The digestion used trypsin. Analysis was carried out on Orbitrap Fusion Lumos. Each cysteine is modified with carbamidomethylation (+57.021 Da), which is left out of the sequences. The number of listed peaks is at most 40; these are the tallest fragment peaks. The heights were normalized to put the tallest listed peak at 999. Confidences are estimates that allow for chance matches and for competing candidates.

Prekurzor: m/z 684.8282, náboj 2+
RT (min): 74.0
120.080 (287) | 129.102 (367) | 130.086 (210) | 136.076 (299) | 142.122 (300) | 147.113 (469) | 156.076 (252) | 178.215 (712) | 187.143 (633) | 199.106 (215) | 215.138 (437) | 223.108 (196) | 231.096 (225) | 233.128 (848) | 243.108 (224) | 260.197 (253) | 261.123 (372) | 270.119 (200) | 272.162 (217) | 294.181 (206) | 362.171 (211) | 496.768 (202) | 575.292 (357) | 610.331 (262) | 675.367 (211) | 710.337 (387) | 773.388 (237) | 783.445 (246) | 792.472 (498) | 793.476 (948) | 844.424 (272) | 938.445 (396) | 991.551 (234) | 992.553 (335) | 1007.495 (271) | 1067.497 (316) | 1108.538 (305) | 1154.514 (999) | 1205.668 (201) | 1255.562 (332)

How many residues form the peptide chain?
Number of residues: 12.

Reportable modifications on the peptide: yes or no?
The answer is no.

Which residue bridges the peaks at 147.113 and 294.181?
The difference is 147.068, which corresponds to phenylalanine (F), residue mass 147.068.

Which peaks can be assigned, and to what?
120.080 immonium F, 129.102 y1-H2O, 130.086 y1-NH3, 147.113 y1, 187.143 a2, 215.138 b2, 294.181 y2, 362.171 DVF internal, 710.337 y6, 938.445 y8, 1067.497 y9, 1154.514 y10, 1255.562 y11

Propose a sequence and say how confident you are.
LTSEDLSDDVFK
Confidence: near certain, 99%

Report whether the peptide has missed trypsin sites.
No site was missed.